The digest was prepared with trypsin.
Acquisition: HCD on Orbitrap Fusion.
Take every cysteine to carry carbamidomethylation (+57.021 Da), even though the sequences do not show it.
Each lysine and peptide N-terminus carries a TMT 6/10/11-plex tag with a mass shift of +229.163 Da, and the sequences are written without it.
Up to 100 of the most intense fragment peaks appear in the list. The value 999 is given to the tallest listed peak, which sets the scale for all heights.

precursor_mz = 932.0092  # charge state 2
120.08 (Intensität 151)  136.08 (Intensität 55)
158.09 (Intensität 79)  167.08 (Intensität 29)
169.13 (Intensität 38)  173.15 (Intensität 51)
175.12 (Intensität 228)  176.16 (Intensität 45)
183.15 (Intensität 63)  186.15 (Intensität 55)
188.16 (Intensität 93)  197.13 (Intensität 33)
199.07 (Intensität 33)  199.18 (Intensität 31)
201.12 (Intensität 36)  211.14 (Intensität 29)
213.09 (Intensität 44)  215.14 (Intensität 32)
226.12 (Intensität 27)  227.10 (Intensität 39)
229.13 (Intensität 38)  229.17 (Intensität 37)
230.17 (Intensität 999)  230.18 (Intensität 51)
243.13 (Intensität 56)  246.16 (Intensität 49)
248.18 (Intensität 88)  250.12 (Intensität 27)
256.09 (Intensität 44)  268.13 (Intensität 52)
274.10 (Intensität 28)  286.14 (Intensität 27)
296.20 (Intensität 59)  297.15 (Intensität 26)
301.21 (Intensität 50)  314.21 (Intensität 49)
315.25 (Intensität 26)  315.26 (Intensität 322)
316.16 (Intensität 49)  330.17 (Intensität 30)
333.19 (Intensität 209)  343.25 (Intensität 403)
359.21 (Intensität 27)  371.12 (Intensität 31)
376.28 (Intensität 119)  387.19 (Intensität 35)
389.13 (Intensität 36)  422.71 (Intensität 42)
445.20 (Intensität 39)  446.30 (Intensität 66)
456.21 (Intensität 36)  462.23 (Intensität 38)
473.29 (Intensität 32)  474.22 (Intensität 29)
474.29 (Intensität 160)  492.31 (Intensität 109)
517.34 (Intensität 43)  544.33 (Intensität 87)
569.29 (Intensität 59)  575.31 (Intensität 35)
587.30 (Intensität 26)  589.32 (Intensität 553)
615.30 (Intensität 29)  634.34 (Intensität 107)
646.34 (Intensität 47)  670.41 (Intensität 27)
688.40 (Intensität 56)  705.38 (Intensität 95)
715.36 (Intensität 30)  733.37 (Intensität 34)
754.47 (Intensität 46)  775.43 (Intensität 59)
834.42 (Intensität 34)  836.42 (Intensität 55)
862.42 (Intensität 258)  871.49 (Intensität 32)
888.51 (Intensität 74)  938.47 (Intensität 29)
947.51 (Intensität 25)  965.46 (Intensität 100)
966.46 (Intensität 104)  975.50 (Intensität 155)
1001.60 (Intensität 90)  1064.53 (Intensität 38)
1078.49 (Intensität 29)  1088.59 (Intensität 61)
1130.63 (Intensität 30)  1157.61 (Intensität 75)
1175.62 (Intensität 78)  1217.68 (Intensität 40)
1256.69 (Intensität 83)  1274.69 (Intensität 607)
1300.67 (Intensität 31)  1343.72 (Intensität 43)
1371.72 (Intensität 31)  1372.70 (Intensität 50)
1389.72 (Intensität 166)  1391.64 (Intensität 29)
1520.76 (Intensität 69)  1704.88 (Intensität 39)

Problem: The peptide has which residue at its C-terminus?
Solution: Residue: arginine (R).

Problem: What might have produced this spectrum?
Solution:
- LMDGSEILSLLESAR, 99%

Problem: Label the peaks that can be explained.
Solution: 175.12 y1, 246.16 y2, 333.19 y3, 462.23 y4, 575.31 y5, 688.40 y6, 775.43 y7, 888.51 y8, 1001.60 y9, 1130.63 y10, 1217.68 y11, 1274.69 y12, 1389.72 y13, 1520.76 y14, 343.25 b1, 474.29 b2, 589.32 b3, 646.34 b4, 733.37 b5, 862.42 b6, 975.50 b7, 1088.59 b8, 1175.62 b9, 158.09 y1-NH3, 229.13 y2-NH3, 316.16 y3-NH3, 445.20 y4-NH3, 871.49 y8-NH3, 1256.69 y12-H2O, 1371.72 y13-H2O, 1372.70 y13-NH3, 715.36 b5-H2O, 1157.61 b9-H2O, 315.26 a1, 446.30 a2, 705.38 a5, 834.42 a6, 947.51 a7, 201.12 int. LS, 215.14 int. EI-CO, 243.13 int. EI, 256.09 int. GSE-H2O, 274.10 int. GSE, 296.20 int. ILS-H2O, 314.21 int. ILS, 330.17 int. SEI, 387.19 int. GSEI, 389.13 int. DGSE, 230.17 tag ion

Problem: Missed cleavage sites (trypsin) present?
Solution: Missed cleavages: none.

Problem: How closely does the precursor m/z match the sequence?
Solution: The m/z calculates to 932.0084, so the error is +0.9 ppm.